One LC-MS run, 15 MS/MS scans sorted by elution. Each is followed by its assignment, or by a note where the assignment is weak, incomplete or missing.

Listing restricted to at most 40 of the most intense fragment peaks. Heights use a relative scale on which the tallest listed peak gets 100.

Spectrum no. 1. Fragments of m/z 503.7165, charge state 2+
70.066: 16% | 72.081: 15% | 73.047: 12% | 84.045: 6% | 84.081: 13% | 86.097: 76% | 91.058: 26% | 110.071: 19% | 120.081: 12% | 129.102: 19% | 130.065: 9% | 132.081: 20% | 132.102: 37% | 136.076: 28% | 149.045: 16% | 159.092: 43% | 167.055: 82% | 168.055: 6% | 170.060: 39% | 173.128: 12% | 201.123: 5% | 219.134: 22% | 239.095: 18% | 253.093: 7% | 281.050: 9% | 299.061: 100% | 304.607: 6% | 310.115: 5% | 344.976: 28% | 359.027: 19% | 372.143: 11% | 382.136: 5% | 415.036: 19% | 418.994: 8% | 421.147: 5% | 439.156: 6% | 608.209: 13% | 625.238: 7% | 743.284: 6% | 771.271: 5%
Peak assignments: 132.10 is y1 +L, 219.13 is y2 +S, 625.24 is b5, 201.12 is y2-H2O, 310.12 is int DHG, 382.14 is int EDH, 439.16 is int EDHG, 84.05 is imm E-H2O, 86.10 is imm L/I, 110.07 is imm H, 136.08 is imm Y, 159.09 is imm W
Proposed sequence: WEDHGYSL - fairly high
Matched intensity: 32%

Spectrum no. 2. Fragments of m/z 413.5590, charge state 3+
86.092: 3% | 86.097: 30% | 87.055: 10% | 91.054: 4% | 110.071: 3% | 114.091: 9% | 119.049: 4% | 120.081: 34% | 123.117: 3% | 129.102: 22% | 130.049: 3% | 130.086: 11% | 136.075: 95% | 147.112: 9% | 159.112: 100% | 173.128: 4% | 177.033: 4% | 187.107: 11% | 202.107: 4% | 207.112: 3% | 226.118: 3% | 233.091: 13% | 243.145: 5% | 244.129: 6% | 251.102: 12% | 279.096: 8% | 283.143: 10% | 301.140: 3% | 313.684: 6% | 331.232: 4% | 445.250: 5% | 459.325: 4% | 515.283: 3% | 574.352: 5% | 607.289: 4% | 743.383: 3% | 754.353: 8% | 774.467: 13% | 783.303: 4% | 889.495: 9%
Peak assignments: 147.11 is y1 +K, 331.23 is y3 +AL, 459.33 is y4 +K, 574.35 is y5 +D, 774.47 is y7 +SL, 889.50 is y8 +D, 445.25 is y8++, 187.11 is b2 +SV, 129.10 is y1-H2O, 130.09 is y1-NH3, 159.11 is a2, 244.13 is int DK, 251.10 is int YD-CO, 279.10 is int YD, 86.10 is imm L/I, 136.08 is imm Y
Proposed sequence: SVYDSLDKALK - high
Matched intensity: 70%

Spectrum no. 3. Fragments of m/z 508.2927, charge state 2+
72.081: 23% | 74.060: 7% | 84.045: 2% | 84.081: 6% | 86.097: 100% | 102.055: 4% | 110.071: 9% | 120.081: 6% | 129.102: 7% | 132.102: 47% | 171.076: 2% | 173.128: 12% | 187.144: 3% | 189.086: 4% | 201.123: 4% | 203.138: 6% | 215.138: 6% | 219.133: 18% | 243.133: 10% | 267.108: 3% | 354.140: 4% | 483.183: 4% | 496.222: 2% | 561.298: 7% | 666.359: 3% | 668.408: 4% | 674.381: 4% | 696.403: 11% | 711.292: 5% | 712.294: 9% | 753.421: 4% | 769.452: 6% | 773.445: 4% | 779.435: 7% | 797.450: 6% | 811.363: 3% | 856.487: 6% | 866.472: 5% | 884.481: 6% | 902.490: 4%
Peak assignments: 132.10 is y1 +I, 219.13 is y2 +S, 902.49 is y8, 696.40 is b6, 797.45 is b7 +T, 884.48 is b8 +S, 201.12 is y2-H2O, 779.44 is b7-H2O, 866.47 is b8-H2O, 668.41 is a6, 769.45 is a7, 856.49 is a8, 171.08 is int TS-H2O, 189.09 is int TS, 74.06 is imm T, 84.05 is imm E-H2O, 86.10 is imm L/I, 102.06 is imm E
Proposed sequence: LPRLSETSI - fairly high; IDLIRGESL - very low
Another sequence also explains some of the peaks.
Matched intensity: 63%

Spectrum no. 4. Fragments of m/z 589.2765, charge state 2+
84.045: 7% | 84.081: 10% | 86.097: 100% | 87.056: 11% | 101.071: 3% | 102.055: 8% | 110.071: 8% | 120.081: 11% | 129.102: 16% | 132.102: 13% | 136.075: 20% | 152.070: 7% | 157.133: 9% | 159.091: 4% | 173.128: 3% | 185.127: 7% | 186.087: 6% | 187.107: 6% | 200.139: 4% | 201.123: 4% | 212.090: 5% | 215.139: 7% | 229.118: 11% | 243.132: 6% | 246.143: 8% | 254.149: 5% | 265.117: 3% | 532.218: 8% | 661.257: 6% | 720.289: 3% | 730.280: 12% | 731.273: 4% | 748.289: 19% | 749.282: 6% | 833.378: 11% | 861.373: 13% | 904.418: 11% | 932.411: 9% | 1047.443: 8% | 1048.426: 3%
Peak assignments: 132.10 is y1 +L, 246.14 is y2 +N, 532.22 is b4, 661.26 is b5 +E, 748.29 is b6 +S, 861.37 is b7 +L, 932.41 is b8 +A, 229.12 is y2-NH3, 730.28 is b6-H2O, 833.38 is a7, 904.42 is a8, 157.13 is int LA-CO, 173.13 is int SL-CO, 185.13 is int LA, 186.09 is int AN, 201.12 is int SL, 84.05 is imm E-H2O, 86.10 is imm L/I, 87.06 is imm N, 102.06 is imm E
Proposed sequence: REMDESLANL - fairly high
Matched intensity: 67%

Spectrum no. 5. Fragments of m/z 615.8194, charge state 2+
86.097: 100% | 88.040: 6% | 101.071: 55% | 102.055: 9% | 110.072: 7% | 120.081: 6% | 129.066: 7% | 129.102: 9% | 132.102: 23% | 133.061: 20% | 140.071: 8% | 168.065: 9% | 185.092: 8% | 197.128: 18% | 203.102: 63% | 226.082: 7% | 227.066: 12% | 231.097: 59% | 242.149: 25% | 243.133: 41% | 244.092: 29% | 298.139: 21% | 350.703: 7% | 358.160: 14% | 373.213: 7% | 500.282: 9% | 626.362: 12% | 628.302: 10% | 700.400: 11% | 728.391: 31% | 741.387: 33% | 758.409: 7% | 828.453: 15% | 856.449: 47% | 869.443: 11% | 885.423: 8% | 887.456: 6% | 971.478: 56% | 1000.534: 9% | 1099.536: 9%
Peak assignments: 132.10 is y1 +L, 887.46 is y7, 1000.53 is y8 +I, 231.10 is b2 +TE, 500.28 is b4 +IR, 728.39 is b6 +DL, 856.45 is b7 +Q, 971.48 is b8 +D, 1099.54 is b9 +Q, 242.15 is y2-H2O, 243.13 is y2-NH3, 358.16 is y3-NH3, 869.44 is y7-H2O, 203.10 is a2, 700.40 is a6, 828.45 is a7, 244.09 is int QD, 86.10 is imm L/I, 88.04 is imm D, 101.07 is imm Q, 102.06 is imm E
Proposed sequence: TEIRDLQDQL - high
Matched intensity: 74%

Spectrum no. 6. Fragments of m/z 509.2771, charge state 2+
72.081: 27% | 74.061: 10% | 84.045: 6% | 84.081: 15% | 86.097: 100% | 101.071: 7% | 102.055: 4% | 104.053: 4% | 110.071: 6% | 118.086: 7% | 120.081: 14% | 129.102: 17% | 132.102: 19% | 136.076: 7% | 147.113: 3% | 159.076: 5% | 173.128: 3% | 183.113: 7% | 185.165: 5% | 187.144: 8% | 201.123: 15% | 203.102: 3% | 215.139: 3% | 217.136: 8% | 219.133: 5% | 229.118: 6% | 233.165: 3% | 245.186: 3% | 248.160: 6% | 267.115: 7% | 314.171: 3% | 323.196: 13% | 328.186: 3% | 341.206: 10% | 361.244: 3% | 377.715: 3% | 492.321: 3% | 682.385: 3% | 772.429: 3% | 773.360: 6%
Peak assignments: 132.10 is y1 +L, 245.19 is y2 +L, 773.36 is b7, 74.06 is imm T, 84.05 is imm E-H2O, 84.08 is imm K-NH3, 86.10 is imm L/I, 102.06 is imm E
Proposed sequence: KEDIDTALL - low; SLSVEDAAIL - very low
Another sequence also explains some of the peaks.

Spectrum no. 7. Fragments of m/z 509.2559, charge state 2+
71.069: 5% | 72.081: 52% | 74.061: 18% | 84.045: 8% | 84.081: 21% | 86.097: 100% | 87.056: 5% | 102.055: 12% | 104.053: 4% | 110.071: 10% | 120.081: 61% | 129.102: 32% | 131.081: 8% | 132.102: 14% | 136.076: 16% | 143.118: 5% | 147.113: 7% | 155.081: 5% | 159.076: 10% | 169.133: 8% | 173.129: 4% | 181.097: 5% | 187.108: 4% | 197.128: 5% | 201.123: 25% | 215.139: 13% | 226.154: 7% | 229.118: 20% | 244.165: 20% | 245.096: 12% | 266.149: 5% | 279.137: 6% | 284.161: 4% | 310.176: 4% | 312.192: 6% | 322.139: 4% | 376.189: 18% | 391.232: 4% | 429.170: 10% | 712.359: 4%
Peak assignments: 147.11 is y1 +K, 244.17 is y2 +P, 391.23 is y3 +F, 712.36 is y6 +SYA, 159.08 is b2 +TG, 129.10 is y1-H2O, 226.15 is y2-H2O, 74.06 is a1, 131.08 is a2, 322.14 is int SYA, 84.08 is imm K-NH3, 120.08 is imm F, 136.08 is imm Y
Proposed sequence: TGFSYAFPK - high
Matched intensity: 36%

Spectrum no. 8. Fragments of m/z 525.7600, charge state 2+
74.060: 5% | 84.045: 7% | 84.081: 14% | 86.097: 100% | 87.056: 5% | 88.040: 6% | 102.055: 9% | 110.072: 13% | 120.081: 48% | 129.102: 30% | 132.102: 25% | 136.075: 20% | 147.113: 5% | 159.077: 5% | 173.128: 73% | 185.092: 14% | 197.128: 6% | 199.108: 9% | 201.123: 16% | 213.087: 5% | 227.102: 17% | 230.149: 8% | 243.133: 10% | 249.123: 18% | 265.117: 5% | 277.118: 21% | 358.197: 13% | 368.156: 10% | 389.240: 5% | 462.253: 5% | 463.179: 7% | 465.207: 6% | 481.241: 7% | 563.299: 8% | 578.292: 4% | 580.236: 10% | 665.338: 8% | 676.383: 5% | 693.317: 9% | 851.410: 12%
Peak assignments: 132.10 is y1 +I, 358.20 is y3 +PE, 213.09 is b2 +DP, 580.24 is b5 +TEH, 693.32 is b6 +I, 243.13 is y2-H2O, 88.04 is a1, 185.09 is a2, 368.16 is int TEH, 465.21 is int PTEH, 481.24 is int TEHI, 578.29 is int PTEHI, 74.06 is imm T, 84.05 is imm E-H2O, 86.10 is imm L/I, 102.06 is imm E, 110.07 is imm H
Proposed sequence: DPTEHIPEI - medium

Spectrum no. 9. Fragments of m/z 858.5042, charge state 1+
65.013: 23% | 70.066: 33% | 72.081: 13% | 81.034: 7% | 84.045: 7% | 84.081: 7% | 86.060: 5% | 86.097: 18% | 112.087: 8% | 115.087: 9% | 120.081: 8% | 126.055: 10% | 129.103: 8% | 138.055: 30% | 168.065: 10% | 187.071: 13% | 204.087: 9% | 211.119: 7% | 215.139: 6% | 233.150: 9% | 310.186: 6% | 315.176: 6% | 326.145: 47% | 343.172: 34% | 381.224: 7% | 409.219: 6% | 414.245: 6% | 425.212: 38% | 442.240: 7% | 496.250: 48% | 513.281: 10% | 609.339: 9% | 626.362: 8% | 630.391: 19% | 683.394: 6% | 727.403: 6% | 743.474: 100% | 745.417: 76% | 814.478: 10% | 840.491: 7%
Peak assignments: 233.15 is y2 +TI, 743.47 is y7, 187.07 is b2 +DA, 343.17 is b3 +R, 442.24 is b4 +V, 513.28 is b5 +A, 626.36 is b6 +I, 727.40 is b7 +T, 215.14 is y2-H2O, 425.21 is b4-NH3, 496.25 is b5-NH3, 609.34 is b6-NH3, 315.18 is a3, 414.25 is a4, 840.49 is precursor-H2O, 72.08 is imm V, 86.10 is imm L/I, 112.09 is imm R-NH3
Proposed sequence: DARVAITI - high
Matched intensity: 50%

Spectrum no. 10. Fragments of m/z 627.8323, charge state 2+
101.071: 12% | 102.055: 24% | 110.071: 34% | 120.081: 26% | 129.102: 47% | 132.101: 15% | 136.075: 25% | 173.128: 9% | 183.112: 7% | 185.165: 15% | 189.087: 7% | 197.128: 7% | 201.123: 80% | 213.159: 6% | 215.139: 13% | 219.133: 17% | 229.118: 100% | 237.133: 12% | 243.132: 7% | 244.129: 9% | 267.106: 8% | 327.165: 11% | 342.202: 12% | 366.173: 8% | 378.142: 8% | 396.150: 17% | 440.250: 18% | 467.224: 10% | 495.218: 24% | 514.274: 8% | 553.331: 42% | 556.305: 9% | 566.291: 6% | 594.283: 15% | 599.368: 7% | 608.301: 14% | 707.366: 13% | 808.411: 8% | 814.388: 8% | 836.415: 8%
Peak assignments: 132.10 is y1 +L, 219.13 is y2 +S, 556.31 is y5 +HVT, 814.39 is y7 +EE, 229.12 is b2 +VE, 342.20 is b3 +I, 836.42 is b7, 201.12 is a2, 366.17 is int EHV, 378.14 is int EEH-H2O, 396.15 is int EEH, 467.22 is int EHVT, 495.22 is int VEEH, 102.06 is imm E, 110.07 is imm H
Proposed sequence: VEIVEEHVTSL - high
Matched intensity: 52%

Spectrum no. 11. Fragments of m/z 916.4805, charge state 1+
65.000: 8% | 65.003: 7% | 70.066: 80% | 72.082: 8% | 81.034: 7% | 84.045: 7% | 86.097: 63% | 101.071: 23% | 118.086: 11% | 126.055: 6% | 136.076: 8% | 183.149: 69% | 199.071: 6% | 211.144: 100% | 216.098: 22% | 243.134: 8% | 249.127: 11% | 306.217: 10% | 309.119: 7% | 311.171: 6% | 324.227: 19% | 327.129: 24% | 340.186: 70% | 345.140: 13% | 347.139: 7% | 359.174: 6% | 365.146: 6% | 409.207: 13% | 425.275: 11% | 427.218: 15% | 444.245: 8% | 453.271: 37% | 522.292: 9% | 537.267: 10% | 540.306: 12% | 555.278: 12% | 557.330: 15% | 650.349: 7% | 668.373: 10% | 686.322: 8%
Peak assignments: 118.09 is y1 +V, 249.13 is y2 +M, 211.14 is b2 +LP, 324.23 is b3 +I, 453.27 is b4 +E, 540.31 is b5 +S, 359.17 is y3-H2O, 522.29 is b5-H2O, 650.35 is b6-H2O, 183.15 is a2, 425.28 is a4, 216.10 is int SQ, 243.13 is int IE, 327.13 is int ESQ-H2O, 340.19 is int PIE, 345.14 is int ESQ, 347.14 is int SQM, 427.22 is int PIES, 555.28 is int PIESQ, 686.32 is int PIESQM, 70.07 is imm P, 72.08 is imm V, 84.05 is imm E-H2O, 86.10 is imm L/I, 101.07 is imm Q
Proposed sequence: LPIESQMV - high
Matched intensity: 84%

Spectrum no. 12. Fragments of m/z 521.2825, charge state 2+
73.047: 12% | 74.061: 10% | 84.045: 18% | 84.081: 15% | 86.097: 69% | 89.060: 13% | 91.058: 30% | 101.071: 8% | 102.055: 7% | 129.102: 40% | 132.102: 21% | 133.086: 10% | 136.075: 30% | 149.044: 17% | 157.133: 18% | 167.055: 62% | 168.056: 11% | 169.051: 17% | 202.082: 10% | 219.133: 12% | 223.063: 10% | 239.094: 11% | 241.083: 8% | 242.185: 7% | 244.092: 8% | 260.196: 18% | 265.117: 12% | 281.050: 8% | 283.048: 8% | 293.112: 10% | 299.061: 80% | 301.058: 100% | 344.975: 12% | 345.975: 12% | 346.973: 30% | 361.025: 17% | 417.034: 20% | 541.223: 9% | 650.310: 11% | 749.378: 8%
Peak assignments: 132.10 is y1 +L, 260.20 is y2 +K, 241.08 is b2 +[Gln->pyro-Glu]-QE, 541.22 is b5 +SNV, 242.19 is y2-H2O, 84.05 is a1, 84.08 is imm K-NH3, 86.10 is imm L/I, 101.07 is imm Q, 102.06 is imm E
Proposed sequence: [Gln->pyro-Glu]-QESNVQLKL - high
Matched intensity: 22%

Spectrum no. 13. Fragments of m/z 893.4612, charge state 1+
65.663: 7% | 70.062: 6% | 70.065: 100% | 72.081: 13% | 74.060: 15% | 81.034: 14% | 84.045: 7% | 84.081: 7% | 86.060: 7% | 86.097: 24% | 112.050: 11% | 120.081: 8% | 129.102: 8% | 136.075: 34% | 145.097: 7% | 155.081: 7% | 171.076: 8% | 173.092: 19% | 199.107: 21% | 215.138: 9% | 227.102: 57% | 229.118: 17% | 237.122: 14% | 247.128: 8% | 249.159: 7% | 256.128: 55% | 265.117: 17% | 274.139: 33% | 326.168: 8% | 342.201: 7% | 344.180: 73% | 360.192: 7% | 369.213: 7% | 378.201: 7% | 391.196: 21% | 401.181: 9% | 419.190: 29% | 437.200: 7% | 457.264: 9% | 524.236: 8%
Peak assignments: 247.13 is y2 +EV, 344.18 is y3 +P, 457.26 is y4 +L, 173.09 is b2 +TA, 274.14 is b3 +T, 437.20 is b4 +Y, 229.12 is y2-H2O, 326.17 is y3-H2O, 419.19 is b4-H2O, 74.06 is a1, 145.10 is a2, 199.11 is int PE-CO, 227.10 is int PE, 237.12 is int TY-CO, 265.12 is int TY, 360.19 is int TYL-H2O, 378.20 is int TYL, 70.07 is imm P, 72.08 is imm V, 84.05 is imm E-H2O, 86.10 is imm L/I, 136.08 is imm Y
Proposed sequence: TATYLPEV - high
Matched intensity: 72%

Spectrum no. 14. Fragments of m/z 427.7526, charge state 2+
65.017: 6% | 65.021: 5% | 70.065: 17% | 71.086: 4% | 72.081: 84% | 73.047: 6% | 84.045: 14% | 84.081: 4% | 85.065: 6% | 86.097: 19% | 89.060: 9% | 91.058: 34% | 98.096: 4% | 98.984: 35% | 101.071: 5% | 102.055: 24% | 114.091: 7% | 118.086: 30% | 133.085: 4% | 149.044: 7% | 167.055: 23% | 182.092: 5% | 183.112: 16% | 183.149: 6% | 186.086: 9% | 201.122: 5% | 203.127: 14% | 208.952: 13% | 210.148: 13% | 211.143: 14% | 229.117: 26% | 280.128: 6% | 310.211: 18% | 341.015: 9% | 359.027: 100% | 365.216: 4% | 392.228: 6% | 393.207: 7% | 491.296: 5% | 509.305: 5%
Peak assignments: 118.09 is y1 +V, 509.31 is b5, 229.12 is y2-H2O, 182.09 is b2-H2O, 280.13 is b3-NH3, 392.23 is b4-H2O, 393.21 is b4-NH3, 491.30 is b5-H2O, 101.07 is a1, 310.21 is int PLV, 70.07 is imm P, 72.08 is imm V, 84.05 is imm E-H2O, 86.10 is imm L/I, 102.06 is imm E
Proposed sequence: QAPLVVEV - fairly high
Matched intensity: 43%

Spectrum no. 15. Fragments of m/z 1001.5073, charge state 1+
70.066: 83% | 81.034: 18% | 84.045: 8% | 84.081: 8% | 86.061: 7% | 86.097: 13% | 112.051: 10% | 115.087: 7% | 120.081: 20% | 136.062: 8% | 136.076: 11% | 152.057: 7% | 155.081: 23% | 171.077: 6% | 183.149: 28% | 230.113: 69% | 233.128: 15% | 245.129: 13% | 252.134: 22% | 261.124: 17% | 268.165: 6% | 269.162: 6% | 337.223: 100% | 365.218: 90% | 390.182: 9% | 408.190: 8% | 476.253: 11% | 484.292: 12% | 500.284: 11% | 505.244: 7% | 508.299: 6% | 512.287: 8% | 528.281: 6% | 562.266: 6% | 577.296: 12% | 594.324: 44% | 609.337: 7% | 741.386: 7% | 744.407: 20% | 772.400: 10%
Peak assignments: 230.11 is y2 +PN, 594.32 is y6, 741.39 is y7 +F, 261.12 is b2 +YP, 408.19 is b3 +F, 505.24 is b4 +P, 562.27 is b5 +G, 772.40 is b7 +PI, 577.30 is y6-NH3, 233.13 is a2, 744.41 is a7, 155.08 is int PG, 245.13 is int PF, 252.13 is int PGP, 268.17 is int GPI, 365.22 is int PGPI, 609.34 is int PFPGPI, 70.07 is imm P, 86.10 is imm L/I, 120.08 is imm F, 136.08 is imm Y
Proposed sequence: YPFPGPIPN - high
Matched intensity: 64%

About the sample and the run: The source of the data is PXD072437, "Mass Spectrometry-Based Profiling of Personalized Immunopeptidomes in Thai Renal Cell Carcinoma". Organism(s): Homo sapiens. Conditions of this sample: material: kidney tumour tissue; clinical group: renal cell carcinoma; extract: HLA class I immunopeptides (W6/32 immunoprecipitation); fraction: 3. Prep note: protease digestion skipped. For these measurements the instrument was Q Exactive HF.